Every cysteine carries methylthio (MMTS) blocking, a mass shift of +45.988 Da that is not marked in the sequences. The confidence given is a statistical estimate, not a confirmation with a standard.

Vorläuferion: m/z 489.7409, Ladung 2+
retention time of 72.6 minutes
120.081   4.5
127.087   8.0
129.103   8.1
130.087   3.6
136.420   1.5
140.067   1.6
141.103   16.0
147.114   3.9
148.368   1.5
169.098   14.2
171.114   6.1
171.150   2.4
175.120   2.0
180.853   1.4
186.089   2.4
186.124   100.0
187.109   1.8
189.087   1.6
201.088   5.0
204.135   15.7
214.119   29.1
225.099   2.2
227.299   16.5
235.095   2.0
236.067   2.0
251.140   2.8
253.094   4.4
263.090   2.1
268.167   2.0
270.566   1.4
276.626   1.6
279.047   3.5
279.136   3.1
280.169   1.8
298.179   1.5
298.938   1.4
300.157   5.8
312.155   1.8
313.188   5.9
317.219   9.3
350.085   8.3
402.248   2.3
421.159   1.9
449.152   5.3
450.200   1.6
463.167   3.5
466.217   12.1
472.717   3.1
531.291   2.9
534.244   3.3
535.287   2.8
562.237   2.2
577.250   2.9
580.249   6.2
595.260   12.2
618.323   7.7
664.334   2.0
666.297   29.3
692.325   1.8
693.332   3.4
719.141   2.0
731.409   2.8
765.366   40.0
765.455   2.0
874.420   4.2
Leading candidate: NVVAECLGK
Confidence: 99%
Molecular formula: C40H71N11O13S2 | Monoisotopic mass: 977.4674 Da | Precursor error: -0.2 ppm | Share of listed intensity explained: 68% | Backbone bonds with an ion: 7 of 8 | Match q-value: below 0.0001 | Neutral mass: 977.467 Da | Stretches of unproven order: N1-V2
Peak assignments: {"129.10": "y(1)-H2O", "130.09": "y(1)-NH3", "147.11": "y(1)", "171.11": "internal VA", "186.12": "a(2)", "187.11": "y(2)-NH3", "201.09": "internal AE", "204.14": "y(2)", "214.12": "b(2)", "225.10": "y(4)-NH3++", "235.10": "internal CL-CO", "263.09": "internal CL", "279.05": "internal EC", "300.16": "internal VAE", "313.19": "b(3)", "317.22": "y(3)", "350.09": "internal AEC", "449.15": "internal VAEC", "463.17": "internal AECL", "466.22": "y(4)", "577.25": "y(5)-H2O", "595.26": "y(5)", "666.30": "y(6)", "765.37": "y(7)"}

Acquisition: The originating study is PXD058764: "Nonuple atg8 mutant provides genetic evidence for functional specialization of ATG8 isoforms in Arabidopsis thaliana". Sample species: Arabidopsis thaliana. Proteins were subjected to digestion with trypsin. Run on Orbitrap Exploris 480, fragmented with HCD.